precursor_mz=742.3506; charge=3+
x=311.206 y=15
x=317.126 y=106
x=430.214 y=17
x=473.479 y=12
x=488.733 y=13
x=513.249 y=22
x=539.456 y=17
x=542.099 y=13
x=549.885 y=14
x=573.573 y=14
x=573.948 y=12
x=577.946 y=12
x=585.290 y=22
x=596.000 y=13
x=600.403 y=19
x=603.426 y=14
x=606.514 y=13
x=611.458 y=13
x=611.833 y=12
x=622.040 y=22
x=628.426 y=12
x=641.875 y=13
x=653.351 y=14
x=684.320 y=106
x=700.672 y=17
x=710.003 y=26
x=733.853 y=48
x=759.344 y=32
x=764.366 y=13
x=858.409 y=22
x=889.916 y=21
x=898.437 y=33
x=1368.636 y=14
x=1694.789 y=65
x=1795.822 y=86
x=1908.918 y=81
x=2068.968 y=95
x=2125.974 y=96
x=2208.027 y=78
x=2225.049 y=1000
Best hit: VGC(cam)ITNNVPTGHGPGMAQSAEK (prob. 0.90)
Molecular formula: C91H149N29O32S2
Matched intensity: 81%
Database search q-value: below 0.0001
Protein's organism: Caulobacter vibrioides
Observed mass: 2224.030 Da
Order taken from the database: P9-G15, M16-K22
Interpreted peaks:
x=311.206 y=15 <unassigned>
x=317.126 y=106 <b3>
x=430.214 y=17 <b4>
x=473.479 y=12 <unassigned>
x=488.733 y=13 <unassigned>
x=513.249 y=22 <b5-18>
x=539.456 y=17 <unassigned>
x=542.099 y=13 <unassigned>
x=549.885 y=14 <unassigned>
x=573.573 y=14 <unassigned>
x=573.948 y=12 <unassigned>
x=577.946 y=12 <unassigned>
x=585.290 y=22 <unassigned>
x=596.000 y=13 <unassigned>
x=600.403 y=19 <unassigned>
x=603.426 y=14 <unassigned>
x=606.514 y=13 <unassigned>
x=611.458 y=13 <unassigned>
x=611.833 y=12 <unassigned>
x=622.040 y=22 <unassigned>
x=628.426 y=12 <unassigned>
x=641.875 y=13 <unassigned>
x=653.351 y=14 <unassigned>
x=684.320 y=106 <y14^2+>
x=700.672 y=17 <unassigned>
x=710.003 y=26 <unassigned>
x=733.853 y=48 <y15^2+>
x=759.344 y=32 <b7>
x=764.366 y=13 <y7>
x=858.409 y=22 <b8>
x=889.916 y=21 <y18-17^2+>
x=898.437 y=33 <y18^2+>
x=1368.636 y=14 <unassigned>
x=1694.789 y=65 <y17>
x=1795.822 y=86 <y18>
x=1908.918 y=81 <y19>
x=2068.968 y=95 <y20>
x=2125.974 y=96 <y21>
x=2208.027 y=78 <unassigned>
x=2225.049 y=1000 <precursor>

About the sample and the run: Sample species: Caulobacter vibrioides NA1000. Experimental condition: strain: NA1000; medium: PYE. Protease: trypsin. Acquisition instrument: timsTOF Pro.